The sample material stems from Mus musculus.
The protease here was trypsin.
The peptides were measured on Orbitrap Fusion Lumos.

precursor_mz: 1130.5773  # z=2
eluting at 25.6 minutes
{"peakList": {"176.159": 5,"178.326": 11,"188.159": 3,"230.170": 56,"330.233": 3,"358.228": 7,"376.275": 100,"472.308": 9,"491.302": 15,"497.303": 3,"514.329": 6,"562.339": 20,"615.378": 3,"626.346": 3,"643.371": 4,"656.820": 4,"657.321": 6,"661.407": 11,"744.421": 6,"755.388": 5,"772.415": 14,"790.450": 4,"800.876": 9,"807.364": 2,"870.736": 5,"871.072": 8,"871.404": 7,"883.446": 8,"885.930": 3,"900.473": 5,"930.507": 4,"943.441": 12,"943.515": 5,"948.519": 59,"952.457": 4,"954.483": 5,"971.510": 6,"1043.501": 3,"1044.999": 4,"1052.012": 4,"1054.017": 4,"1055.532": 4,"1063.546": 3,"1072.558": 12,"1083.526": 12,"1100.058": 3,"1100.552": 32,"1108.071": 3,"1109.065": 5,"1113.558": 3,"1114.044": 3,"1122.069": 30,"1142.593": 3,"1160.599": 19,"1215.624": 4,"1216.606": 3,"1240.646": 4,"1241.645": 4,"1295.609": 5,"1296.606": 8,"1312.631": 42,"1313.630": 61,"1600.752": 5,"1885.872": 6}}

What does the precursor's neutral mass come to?
2259.140 Da, obtained as 2 × (m/z − 1.00728).

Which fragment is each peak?
376.275 y1 +K[+229.1629], 491.302 y2 +D, 562.339 y3 +A, 661.407 y4 +V, 790.450 y5 +E, 948.519 y7 +GT, 1063.546 y8 +D, 1160.599 y9 +P, 358.228 b1 +[+229.1629]-Q, 514.329 b2 +R, 643.371 b3 +E, 772.415 b4 +E, 900.473 b5 +Q, 971.510 b6 +A, 1100.552 b7 +E, 1312.631 b9 +PD, 656.820 b9^2+, 930.507 y7-18, 1142.593 y9-18, 1600.752 y13-17, 800.876 y13-17^2+, 497.303 b2-17, 626.346 b3-17, 755.388 b4-17, 883.446 b5-17, 954.483 b6-17, 1083.526 b7-17, 1295.609 b9-17, 330.233 a1, 615.378 a3, 744.421 a4, 943.515 a6, 1072.558 a7, 1122.069 precursor-17^2+, 230.170 whole tag, 657.321 b9^2+ 13C, 1296.606 b9-17 13C, 1313.630 b9 13C

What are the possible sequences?
[+229.1629]-QREEQAEPDGTEVADK[+229.1629]
Reliability: 99%
Alternatives: nothing close

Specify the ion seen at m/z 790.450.
The ion y5 accounts for m/z 790.450: the last 5 residues (EVADK), charge 1+.

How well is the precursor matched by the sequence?
The calculated value is m/z 1130.5765, and the resulting error is +0.7 ppm.